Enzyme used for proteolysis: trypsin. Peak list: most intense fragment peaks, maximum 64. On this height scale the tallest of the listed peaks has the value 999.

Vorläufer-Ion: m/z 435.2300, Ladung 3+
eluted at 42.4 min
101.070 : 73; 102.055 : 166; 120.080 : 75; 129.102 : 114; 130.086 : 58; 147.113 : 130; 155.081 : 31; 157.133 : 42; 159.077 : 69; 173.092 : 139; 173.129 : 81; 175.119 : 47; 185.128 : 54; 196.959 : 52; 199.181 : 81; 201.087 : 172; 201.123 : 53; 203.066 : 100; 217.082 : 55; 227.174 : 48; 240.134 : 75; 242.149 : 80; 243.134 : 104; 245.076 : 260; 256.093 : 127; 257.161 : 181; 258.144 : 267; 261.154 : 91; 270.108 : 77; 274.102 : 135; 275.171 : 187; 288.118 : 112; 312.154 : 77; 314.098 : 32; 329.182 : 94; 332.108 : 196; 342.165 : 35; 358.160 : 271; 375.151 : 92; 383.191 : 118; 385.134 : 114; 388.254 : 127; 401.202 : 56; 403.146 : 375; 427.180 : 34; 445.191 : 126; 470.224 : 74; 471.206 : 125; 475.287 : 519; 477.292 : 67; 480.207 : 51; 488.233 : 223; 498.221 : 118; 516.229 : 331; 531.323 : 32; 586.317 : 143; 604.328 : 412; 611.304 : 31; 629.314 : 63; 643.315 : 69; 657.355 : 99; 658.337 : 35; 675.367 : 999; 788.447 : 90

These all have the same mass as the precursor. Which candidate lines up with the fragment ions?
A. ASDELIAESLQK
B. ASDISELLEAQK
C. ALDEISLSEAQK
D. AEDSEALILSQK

Option: A; peptide: ASDELIAESLQK. Matched b and y ions stand at 12 for A, 4 for B, 5 for C and 5 for D.

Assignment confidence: almost certain
Ion assignments:
101.070,Imm-Q
102.055,Imm-E
129.102,y1-H2O
130.086,y1-NH3
147.113,y1
157.133,internal-IA-CO
159.077,b2
173.092,internal-AE-CO
173.129,internal-SL-CO
185.128,internal-IA
199.181,internal-LI-CO
201.087,internal-AE
201.123,internal-SL
203.066,internal-SD
217.082,internal-ES
227.174,internal-LI
242.149,internal-LQ
243.134,internal-EL
245.076,internal-DE
256.093,b3-H2O
257.161,y2-H2O
258.144,y2-NH3
270.108,internal-AES-H2O
274.102,b3
275.171,y2
288.118,internal-AES
314.098,internal-SDE-H2O
329.182,y6-H2O 2+
332.108,internal-SDE
358.160,internal-DEL
375.151,a4
385.134,b4-H2O
388.254,y3
401.202,internal-IAES
403.146,b4
445.191,internal-SDEL
475.287,y4
488.233,a5
498.221,b5-H2O
516.229,b5
586.317,y5-H2O
604.328,y5
611.304,b6-H2O
629.314,b6
657.355,y6-H2O
658.337,y6-NH3
675.367,y6
788.447,y7